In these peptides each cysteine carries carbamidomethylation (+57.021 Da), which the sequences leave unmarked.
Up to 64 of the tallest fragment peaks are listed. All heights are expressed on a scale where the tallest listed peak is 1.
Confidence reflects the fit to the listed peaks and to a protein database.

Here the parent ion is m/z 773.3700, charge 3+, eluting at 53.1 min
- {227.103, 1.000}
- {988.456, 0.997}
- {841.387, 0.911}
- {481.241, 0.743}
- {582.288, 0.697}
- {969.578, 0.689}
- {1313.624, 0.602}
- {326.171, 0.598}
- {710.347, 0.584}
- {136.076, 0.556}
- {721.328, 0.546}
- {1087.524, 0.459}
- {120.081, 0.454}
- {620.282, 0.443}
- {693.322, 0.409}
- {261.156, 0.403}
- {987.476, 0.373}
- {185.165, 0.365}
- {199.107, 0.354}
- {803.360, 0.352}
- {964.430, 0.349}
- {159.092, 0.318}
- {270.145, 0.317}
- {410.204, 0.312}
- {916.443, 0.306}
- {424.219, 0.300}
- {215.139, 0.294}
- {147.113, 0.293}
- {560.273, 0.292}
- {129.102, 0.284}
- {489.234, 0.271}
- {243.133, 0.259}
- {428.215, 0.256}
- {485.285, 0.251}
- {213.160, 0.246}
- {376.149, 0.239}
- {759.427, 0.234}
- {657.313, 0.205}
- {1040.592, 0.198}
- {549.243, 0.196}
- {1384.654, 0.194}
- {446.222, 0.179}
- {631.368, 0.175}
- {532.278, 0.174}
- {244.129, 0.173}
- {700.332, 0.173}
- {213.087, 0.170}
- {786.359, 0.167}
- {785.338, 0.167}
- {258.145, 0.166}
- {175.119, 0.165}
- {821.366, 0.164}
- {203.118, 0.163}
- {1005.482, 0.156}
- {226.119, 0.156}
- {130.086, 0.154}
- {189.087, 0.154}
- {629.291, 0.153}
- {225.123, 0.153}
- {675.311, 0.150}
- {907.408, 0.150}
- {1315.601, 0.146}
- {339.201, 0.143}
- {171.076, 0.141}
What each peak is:
147.11: y1 +K
261.16: y2 +N
424.22: y3 +Y
481.24: y4 +G
582.29: y5 +T
710.35: y6 +Q
841.39: y7 +M
988.46: y8 +F
1087.52: y9 +V
1313.62: y11 +PE
657.31: y11^2
1384.65: y12 +A
987.48: y17^2
189.09: b2 +ST
446.22: b5 +VGT
821.37: b8 +PDY
1005.48: b10 +IA
129.10: y1-H2O
130.09: y1-NH3
244.13: y2-NH3
693.32: y6-NH3
171.08: b2-H2O
270.15: b3-H2O
428.22: b5-H2O
803.36: b8-H2O
916.44: b9-H2O
199.11: int TP
213.09: int PD
227.10: int PE
258.15: int TVG
326.17: int PEV
376.15: int PDY
489.23: int PDYI
560.27: int PDYIA
120.08: imm. F
136.08: imm. Y
Possible identities:
1. STVGTPDYIAPEVFMQTGYNK: 99%
Elemental formula: C104H156N24O34S; Residues whose order the peaks leave open: S1-T2, V3-G4, P6-Y8, P11-E12

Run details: Organism: Homo sapiens. Peptides were fragmented with HCD.